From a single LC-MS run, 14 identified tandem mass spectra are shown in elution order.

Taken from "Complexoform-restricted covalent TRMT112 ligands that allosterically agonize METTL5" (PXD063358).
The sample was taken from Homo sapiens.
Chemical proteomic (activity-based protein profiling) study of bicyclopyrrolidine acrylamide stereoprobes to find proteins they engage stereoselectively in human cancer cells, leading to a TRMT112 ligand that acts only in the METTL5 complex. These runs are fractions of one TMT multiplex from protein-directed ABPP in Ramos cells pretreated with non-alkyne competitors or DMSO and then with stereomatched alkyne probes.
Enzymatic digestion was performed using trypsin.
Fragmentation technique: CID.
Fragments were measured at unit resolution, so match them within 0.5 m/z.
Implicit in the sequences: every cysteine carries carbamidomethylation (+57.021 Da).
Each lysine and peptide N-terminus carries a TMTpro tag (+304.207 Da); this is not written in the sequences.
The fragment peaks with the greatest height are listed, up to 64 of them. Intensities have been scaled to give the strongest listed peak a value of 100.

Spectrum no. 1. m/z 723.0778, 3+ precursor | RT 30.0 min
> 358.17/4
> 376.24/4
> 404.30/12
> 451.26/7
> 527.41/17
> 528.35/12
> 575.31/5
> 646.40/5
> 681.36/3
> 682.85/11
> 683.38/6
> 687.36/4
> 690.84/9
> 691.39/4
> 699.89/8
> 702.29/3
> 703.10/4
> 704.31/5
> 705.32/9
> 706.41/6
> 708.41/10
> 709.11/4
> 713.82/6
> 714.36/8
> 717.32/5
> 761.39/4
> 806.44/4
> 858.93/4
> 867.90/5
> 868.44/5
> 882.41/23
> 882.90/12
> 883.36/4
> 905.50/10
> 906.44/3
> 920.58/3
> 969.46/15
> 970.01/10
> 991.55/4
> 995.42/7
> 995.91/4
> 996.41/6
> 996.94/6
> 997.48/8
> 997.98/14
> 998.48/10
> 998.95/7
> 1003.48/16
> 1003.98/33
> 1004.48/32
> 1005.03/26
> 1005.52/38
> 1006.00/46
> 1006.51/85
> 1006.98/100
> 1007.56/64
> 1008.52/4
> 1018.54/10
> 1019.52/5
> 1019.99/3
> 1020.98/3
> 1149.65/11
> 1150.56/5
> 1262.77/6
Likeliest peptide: VNQCVIGTAQANRK (0.90)
Peak identities:
376.24	a_1+
404.30	b_1+
451.26	y_1+
575.31	y_8++
646.40	b_3+
681.36	y_10++
761.39	y_11++
806.44	b_4+
858.93	b_13++
882.41	y_13++
905.50	b_5+
906.44	b_5+ 13C
920.58	y_5+
991.55	y_6+
1018.54	b_6+
1019.52	b_6+ 13C
1149.65	y_8+
1150.56	y_8+ 13C
1262.77	y_9+

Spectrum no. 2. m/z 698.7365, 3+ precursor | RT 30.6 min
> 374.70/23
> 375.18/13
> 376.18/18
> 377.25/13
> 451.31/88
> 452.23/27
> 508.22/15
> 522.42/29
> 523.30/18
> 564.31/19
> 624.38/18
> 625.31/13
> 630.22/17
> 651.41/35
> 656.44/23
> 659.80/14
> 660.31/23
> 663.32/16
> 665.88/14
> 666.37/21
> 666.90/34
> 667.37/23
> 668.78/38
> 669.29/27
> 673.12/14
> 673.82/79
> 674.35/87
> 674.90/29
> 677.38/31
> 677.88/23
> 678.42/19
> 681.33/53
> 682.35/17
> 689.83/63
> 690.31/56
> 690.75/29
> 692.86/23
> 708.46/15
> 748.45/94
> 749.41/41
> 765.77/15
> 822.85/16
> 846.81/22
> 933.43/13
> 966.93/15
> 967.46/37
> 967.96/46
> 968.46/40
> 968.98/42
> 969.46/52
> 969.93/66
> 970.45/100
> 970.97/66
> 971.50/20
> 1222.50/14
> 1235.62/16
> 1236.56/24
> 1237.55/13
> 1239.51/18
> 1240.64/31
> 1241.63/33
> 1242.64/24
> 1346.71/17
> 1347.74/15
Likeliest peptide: RQPVVCTGGSPSIK (0.90)
Peak identities:
374.70	y_4++
451.31	y_1+
452.23	y_1+ 13C
564.31	y_2+
630.22	b_9++
651.41	y_3+
669.29	b_3-NH3+
674.35	b_10++
692.86	precursor-H2O+++
748.45	y_4+
749.41	y_4+ 13C
765.77	b_12++
822.85	b_13++
1346.71	b_10+
1347.74	b_10+ 13C

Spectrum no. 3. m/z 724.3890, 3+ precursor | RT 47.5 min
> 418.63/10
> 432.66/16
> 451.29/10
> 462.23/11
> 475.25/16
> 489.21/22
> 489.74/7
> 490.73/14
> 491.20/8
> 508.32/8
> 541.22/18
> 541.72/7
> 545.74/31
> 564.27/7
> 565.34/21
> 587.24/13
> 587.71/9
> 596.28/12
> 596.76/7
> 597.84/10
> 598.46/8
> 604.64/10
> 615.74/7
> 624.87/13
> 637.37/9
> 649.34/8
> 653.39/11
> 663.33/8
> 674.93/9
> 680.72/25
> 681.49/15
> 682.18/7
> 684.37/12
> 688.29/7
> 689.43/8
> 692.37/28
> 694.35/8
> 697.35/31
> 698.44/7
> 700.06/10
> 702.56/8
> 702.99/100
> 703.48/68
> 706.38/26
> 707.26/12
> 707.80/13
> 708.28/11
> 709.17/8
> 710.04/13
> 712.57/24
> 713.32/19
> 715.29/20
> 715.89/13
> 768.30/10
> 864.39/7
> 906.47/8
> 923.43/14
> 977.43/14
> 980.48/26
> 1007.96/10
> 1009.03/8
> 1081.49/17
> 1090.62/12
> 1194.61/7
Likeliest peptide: QM(ox)FHIITGPNM(ox)GGK (0.98)
Peak identities:
432.66	b_4++
451.29	y_1+
462.23	y_6++
489.21	b_5++
490.73	y_7++
508.32	y_2+
541.22	y_8++
545.74	b_6++
565.34	y_3+
587.24	b_7-H2O++
596.28	b_7++
597.84	y_9++
624.87	b_8++
694.35	y_4-H2O+
864.39	b_4+
906.47	y_6-NH3+
923.43	y_6+
977.43	b_5+
980.48	y_7+
1081.49	y_8+
1090.62	b_6+
1194.61	y_9+

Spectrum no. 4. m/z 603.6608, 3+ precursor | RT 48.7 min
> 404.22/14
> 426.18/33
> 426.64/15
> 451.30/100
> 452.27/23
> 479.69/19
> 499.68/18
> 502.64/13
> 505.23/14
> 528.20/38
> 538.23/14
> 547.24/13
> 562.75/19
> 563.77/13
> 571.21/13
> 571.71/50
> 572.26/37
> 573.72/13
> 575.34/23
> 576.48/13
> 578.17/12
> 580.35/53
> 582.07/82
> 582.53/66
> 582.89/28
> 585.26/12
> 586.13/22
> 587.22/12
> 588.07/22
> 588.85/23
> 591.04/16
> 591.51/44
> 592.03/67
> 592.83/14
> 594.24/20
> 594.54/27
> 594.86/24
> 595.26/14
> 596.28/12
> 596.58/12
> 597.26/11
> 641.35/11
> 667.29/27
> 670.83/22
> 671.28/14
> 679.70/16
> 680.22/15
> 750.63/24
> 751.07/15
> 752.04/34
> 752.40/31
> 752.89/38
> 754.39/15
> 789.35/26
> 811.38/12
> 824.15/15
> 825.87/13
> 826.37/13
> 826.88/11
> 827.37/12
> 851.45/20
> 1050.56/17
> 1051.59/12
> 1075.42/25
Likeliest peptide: TIANM(ox)FGSSEK (0.99)
Peak identities:
426.18	b_5++
451.30	y_1+
452.27	y_1+ 13C
479.69	y_6++
499.68	b_6++
528.20	b_7++
571.71	b_8++
580.35	y_2+
667.29	y_3+
754.39	y_4+
811.38	y_5+
851.45	b_5+

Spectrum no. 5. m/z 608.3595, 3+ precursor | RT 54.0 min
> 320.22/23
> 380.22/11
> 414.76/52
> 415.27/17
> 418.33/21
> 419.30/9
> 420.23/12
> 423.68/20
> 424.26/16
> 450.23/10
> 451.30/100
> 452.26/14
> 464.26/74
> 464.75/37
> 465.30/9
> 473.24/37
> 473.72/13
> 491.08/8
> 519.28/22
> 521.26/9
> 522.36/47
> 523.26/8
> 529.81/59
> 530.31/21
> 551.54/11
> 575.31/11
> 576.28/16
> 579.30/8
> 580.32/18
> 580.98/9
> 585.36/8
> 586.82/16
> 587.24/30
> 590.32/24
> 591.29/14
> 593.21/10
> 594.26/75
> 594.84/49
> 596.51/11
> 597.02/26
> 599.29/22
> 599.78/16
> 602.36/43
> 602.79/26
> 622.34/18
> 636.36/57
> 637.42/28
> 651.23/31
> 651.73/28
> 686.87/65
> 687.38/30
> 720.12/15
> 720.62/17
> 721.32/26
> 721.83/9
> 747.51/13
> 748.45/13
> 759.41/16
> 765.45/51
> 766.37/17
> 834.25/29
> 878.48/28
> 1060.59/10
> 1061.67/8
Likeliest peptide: FVAHSVLENAK (0.99)
Peak identities:
380.22	b_4++
414.76	b_5-H2O++
423.68	b_5++
451.30	y_1+
464.26	b_6-H2O++
473.24	b_6++
522.36	y_2+
523.26	y_2+ 13C
529.81	b_7++
585.36	b_8-H2O++
594.26	b_8++ or a_3+
602.36	precursor-H2O+++
622.34	b_3+
636.36	y_3+
637.42	y_3+ 13C
651.23	b_9++
687.38	b_10++
759.41	b_4+
765.45	y_4+
766.37	y_4+ 13C
878.48	y_5+

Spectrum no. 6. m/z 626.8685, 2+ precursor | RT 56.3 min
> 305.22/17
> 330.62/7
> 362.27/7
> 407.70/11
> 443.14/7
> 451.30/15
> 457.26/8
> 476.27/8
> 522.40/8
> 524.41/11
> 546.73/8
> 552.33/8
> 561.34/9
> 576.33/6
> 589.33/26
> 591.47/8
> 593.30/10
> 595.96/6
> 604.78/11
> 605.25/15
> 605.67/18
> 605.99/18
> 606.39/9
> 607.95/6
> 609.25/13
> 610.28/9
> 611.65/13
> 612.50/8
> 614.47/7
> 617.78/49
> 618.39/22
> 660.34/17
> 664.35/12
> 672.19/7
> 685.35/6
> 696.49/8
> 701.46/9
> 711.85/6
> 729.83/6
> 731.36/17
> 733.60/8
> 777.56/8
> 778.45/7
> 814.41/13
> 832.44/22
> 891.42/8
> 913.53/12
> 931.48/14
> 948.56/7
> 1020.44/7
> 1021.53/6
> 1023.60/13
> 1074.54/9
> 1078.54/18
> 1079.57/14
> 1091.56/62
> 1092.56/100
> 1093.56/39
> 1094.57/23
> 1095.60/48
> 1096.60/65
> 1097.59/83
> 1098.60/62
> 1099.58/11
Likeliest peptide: GNIAATVFR (0.99)
Peak identities:
362.27	b_1+
476.27	b_2+
561.34	a_3+
576.33	y_5-NH3+
589.33	b_3+
593.30	y_5+
617.78	precursor-H2O++
660.34	b_4+
664.35	y_6+
731.36	b_5+
814.41	b_6-H2O+
832.44	b_6+
891.42	y_8+
913.53	b_7-H2O+
931.48	b_7+
1078.54	b_8+
1079.57	b_8+ 13C

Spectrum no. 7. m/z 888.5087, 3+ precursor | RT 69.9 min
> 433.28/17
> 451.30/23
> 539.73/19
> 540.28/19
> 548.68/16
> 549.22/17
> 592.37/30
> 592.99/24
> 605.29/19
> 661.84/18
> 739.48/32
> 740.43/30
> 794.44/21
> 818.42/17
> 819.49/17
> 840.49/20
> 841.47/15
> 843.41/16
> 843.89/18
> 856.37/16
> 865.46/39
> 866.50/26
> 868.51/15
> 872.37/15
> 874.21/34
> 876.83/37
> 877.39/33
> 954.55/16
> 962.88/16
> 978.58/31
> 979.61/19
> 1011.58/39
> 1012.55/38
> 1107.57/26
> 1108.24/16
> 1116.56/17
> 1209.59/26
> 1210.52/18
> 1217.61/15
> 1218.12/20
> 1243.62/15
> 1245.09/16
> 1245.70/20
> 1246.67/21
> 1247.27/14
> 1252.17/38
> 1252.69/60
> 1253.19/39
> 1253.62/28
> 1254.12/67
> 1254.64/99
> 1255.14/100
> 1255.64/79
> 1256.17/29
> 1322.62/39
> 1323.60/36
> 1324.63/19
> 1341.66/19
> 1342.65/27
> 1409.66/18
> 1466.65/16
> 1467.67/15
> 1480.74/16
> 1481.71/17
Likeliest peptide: QFTLALGTTQDENGKK (0.90)
Peak identities:
451.30	y_1+
592.37	y_5++
661.84	y_13+++
794.44	b_4+
843.89	y_10++
865.46	b_5+
866.50	b_5+ 13C
978.58	b_6+
979.61	b_6+ 13C
1116.56	y_15++
1480.74	b_11+
1481.71	b_11+ 13C

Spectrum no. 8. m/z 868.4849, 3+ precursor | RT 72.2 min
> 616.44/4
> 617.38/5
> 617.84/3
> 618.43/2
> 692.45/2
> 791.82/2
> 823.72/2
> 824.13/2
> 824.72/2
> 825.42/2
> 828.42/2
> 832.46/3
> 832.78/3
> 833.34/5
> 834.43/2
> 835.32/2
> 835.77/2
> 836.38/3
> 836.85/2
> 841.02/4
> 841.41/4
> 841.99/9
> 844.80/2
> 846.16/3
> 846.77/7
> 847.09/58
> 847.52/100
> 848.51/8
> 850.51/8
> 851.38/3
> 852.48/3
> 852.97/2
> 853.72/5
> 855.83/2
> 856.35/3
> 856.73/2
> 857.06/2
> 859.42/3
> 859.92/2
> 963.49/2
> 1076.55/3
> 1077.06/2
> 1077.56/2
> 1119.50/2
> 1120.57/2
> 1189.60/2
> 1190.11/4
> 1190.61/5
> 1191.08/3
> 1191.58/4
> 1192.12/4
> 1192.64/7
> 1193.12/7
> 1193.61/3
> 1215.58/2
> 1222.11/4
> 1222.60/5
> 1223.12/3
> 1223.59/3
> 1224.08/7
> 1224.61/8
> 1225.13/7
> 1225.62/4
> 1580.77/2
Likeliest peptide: M(ox)LNTLQTNAGYLEQVKR (0.90)
Peak identities:
847.09	y_12-H2O++

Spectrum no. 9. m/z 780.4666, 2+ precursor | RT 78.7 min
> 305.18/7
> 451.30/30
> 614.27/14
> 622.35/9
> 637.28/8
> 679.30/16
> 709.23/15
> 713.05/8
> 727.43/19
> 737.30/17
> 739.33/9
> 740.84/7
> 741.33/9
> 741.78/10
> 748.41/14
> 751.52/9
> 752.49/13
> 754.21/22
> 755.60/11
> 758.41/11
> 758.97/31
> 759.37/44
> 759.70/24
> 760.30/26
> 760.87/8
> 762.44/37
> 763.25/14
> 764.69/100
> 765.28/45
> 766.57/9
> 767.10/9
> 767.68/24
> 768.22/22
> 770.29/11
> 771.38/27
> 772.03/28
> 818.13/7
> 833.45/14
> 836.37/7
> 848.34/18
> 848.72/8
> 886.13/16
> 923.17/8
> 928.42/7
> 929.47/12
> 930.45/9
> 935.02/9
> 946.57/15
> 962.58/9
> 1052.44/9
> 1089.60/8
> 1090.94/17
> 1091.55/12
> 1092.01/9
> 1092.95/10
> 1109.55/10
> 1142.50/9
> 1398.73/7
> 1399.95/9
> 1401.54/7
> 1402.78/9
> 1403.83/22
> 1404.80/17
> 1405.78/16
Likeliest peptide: LNVSDLYK (0.98)
Peak identities:
451.30	y_1+
614.27	y_2+ or b_3-NH3+
727.43	y_3+
771.38	precursor-H2O++
833.45	b_5+
928.42	b_6-H2O+
929.47	y_5+
946.57	b_6+
1091.55	b_7-H2O+
1109.55	b_7+
1142.50	y_7+

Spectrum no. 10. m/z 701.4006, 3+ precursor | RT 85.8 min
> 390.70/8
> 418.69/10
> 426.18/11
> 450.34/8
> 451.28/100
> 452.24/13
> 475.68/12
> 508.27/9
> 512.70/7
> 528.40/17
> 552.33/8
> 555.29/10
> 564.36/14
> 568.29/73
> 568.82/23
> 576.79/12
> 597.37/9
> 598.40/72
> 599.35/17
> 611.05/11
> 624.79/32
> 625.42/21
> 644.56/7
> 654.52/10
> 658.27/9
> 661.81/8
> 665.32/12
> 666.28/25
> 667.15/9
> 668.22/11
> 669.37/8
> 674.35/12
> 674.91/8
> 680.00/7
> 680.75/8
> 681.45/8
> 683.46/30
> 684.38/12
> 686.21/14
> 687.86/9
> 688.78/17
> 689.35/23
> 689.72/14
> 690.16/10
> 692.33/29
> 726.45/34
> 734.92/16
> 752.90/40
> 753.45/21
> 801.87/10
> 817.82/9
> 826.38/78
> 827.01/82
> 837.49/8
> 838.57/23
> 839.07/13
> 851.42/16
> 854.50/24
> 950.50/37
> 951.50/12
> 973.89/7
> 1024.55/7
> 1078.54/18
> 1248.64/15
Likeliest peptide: LSQM(ox)AVQGLQQFK (0.99)
Peak identities:
451.28	y_1+
452.24	y_1+ 13C
475.68	b_6++
512.70	y_6++
568.29	b_8++
576.79	y_7++
598.40	y_2+
599.35	y_2+ 13C
624.79	b_9++
661.81	y_9++
680.00	b_10-H2O++
689.35	b_10++
726.45	y_3+
752.90	b_11++
826.38	b_12++
837.49	y_4-NH3+
851.42	b_5+
854.50	y_4+
950.50	b_6+
951.50	b_6+ 13C
1024.55	y_6+
1078.54	b_7+
1248.64	b_9+

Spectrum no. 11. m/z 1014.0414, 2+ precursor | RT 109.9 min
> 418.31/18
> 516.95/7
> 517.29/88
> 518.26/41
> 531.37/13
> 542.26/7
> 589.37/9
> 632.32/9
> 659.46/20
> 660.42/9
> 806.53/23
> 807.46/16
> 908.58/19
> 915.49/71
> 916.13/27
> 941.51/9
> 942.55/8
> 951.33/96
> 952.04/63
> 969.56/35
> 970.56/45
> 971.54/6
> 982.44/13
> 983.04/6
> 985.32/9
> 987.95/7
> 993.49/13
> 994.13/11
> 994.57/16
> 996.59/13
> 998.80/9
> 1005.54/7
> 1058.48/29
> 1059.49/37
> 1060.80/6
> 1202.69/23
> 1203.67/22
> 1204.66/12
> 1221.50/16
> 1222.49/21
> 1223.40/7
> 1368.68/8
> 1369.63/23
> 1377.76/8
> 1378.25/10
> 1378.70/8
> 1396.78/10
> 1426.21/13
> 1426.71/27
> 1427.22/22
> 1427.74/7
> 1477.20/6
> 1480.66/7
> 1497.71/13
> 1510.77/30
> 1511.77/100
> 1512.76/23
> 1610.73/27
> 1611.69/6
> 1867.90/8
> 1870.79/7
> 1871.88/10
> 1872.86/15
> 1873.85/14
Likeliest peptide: LLQFYPSLEDPASSR (0.99)
Peak identities:
418.31	b_1+
517.29	y_5+
518.26	y_5+ 13C
531.37	b_2+
632.32	y_6+
659.46	b_3+
660.42	b_3+ 13C
806.53	b_4+
941.51	a_5+
969.56	b_5+
1058.48	y_10+
1221.50	y_11+
1368.68	y_12+
1377.76	b_9-H2O+
1378.70	b_9-NH3+
1510.77	b_10+

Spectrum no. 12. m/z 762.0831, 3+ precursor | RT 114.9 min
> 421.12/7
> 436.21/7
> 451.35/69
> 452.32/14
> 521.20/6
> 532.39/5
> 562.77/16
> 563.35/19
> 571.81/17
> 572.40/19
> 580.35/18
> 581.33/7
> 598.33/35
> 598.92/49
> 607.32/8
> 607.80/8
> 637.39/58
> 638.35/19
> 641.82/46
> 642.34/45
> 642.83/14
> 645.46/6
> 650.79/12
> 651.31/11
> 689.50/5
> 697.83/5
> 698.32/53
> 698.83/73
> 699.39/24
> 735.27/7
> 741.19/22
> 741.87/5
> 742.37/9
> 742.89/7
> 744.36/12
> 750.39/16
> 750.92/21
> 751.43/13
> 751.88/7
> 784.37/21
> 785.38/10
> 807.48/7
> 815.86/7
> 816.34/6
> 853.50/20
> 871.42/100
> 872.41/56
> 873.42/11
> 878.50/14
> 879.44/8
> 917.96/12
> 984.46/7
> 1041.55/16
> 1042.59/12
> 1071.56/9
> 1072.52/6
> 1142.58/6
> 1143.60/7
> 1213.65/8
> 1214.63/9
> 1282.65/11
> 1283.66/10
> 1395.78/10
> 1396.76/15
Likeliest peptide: LIEFAYTASISM(ox)GEK (0.99)
Peak identities:
436.21	y_5++
451.35	y_1+
452.32	y_1+ 13C
562.77	b_7-H2O++ or y_8-H2O++
571.81	y_8++ or b_7++
580.35	y_2+
581.33	y_2+ 13C
598.33	b_8-H2O++
607.80	b_8++
637.39	y_3+
638.35	y_3+ 13C
641.82	b_9-H2O++
650.79	b_9++
698.32	b_10-H2O++
741.87	b_11-H2O++
750.92	b_11++
784.37	y_4+
785.38	y_4+ 13C
807.48	b_4+
871.42	y_5+
872.41	y_5+ 13C
878.50	b_5+
879.44	b_5+ 13C
917.96	b_14++
984.46	y_6+
1041.55	b_6+
1042.59	b_6+ 13C
1071.56	y_7+
1072.52	y_7+ 13C
1213.65	b_8+
1282.65	b_9-H2O+
1283.66	b_9-H2O+ 13C
1395.78	b_10-H2O+

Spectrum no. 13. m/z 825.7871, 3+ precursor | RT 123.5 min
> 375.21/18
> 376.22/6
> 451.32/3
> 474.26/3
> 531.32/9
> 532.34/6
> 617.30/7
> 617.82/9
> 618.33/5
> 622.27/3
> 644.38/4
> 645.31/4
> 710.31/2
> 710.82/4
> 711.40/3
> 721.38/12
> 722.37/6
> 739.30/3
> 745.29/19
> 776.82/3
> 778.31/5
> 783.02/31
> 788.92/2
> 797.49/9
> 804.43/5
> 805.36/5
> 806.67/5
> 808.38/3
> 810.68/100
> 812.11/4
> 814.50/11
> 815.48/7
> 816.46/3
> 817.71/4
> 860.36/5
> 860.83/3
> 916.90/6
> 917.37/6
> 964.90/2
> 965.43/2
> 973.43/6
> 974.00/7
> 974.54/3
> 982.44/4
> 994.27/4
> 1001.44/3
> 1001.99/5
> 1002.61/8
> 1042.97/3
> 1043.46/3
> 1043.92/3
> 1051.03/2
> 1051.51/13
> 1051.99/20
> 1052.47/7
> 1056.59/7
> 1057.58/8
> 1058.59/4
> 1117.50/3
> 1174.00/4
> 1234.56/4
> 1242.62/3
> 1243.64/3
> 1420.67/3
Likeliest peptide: ETSVTPSNLWGGQGLLGVSIR (0.90)
Peak identities:
375.21	y_3+
376.22	y_3+ 13C
474.26	y_4+
531.32	y_5+
617.82	b_9++
622.27	b_3+
644.38	y_6+
710.31	b_10++
721.38	b_4+
722.37	b_4+ 13C
797.49	y_8-NH3+
804.43	b_5-H2O+
814.50	y_8+
815.48	y_8+ 13C
1051.51	b_18++
1056.59	y_11+
1242.62	y_12+

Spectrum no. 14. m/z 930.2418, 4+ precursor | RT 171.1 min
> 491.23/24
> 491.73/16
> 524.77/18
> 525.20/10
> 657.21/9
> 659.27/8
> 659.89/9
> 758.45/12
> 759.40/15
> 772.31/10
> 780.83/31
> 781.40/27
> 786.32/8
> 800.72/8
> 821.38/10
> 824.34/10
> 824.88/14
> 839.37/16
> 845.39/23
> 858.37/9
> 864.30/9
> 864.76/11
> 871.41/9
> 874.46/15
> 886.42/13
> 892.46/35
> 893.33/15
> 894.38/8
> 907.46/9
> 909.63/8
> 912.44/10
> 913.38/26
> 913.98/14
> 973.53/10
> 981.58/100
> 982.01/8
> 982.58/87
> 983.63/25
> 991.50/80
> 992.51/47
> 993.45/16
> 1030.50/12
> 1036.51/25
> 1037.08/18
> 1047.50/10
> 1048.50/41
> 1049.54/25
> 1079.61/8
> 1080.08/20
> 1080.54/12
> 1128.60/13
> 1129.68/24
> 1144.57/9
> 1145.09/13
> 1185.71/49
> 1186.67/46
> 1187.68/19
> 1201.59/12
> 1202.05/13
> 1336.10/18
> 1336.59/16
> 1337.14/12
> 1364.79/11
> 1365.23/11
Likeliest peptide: LCADGAVGPATNESPGIDYVQIGFPPLLSIVSR (0.90)
Peak identities:
780.83	b_13++
821.38	b_5+
874.46	b_6-H2O+
892.46	b_6+
893.33	b_6+ 13C
973.53	b_7-H2O+
981.58	y_9+
991.50	b_7+
992.51	b_7+ 13C
1030.50	b_8-H2O+
1048.50	b_8+
1049.54	b_8+ 13C
1080.08	y_20++
1128.60	y_10+
1144.57	y_21++
1185.71	y_11+
1186.67	y_11+ 13C
1201.59	y_22++ or b_21-H2O++